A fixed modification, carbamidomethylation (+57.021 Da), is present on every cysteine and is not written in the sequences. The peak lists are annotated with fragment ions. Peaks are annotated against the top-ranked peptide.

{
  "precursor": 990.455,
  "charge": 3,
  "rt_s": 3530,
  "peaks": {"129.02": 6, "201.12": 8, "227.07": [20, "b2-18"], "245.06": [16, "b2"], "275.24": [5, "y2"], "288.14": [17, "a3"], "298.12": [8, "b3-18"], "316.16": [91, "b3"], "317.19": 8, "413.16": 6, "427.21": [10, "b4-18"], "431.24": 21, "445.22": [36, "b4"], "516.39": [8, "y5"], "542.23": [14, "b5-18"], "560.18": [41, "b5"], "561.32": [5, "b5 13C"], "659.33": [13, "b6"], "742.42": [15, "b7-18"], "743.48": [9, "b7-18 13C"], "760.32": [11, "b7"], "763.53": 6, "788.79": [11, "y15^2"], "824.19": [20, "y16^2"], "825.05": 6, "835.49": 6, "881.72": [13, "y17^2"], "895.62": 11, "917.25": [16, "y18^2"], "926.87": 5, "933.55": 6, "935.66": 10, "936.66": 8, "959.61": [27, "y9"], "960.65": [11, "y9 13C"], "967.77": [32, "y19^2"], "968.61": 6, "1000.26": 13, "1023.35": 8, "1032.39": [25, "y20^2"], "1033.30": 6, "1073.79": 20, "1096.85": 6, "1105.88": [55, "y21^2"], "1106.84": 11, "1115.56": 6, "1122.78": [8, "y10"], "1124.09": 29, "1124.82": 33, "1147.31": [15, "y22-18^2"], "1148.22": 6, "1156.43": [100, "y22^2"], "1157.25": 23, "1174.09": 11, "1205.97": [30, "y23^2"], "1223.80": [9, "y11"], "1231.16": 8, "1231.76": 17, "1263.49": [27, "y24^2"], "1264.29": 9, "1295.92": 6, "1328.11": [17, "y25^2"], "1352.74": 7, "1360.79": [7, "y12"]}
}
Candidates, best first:
  (ac)-SDAEDVTFETADAGASHTYPM(ox)QAGAIKK 0.99
Elemental formula: C126H193N33O48S
Share of listed intensity explained: 69%
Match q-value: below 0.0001

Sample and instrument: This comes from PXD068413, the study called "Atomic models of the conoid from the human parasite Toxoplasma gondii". Sample source (organism): Toxoplasma gondii. The digesting enzyme was trypsin. The mass spectrometer used for acquisition was Orbitrap Eclipse. MS2 resolution: low (0.5 m/z tolerance).